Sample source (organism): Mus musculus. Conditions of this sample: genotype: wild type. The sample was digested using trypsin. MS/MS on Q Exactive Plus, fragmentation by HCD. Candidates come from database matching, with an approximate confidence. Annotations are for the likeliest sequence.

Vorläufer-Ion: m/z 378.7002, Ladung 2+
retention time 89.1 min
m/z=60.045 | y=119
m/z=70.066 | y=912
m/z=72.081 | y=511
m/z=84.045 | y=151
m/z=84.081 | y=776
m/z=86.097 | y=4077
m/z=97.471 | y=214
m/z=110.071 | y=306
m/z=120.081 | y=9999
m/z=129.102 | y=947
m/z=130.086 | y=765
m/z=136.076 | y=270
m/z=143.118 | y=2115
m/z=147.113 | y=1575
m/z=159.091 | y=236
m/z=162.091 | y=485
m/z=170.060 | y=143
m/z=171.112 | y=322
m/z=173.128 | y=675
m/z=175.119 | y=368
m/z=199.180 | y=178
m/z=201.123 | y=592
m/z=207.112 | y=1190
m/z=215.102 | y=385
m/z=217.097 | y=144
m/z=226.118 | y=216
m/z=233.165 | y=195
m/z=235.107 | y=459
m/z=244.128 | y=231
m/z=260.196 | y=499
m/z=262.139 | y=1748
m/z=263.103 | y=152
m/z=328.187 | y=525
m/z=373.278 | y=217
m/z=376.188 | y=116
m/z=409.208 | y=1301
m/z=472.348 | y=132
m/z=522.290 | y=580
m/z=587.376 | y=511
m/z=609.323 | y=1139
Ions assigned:
ion	m/z
y1 +K	147.113
y3 +DN	376.188
y1-H2O	129.102
y1-NH3	130.086
y2-NH3	244.128
imm. S	60.045
imm. P	70.066
imm. V	72.081
imm. K-NH3	84.081
Leading candidate: VPPSDNK
ID confidence: 0.80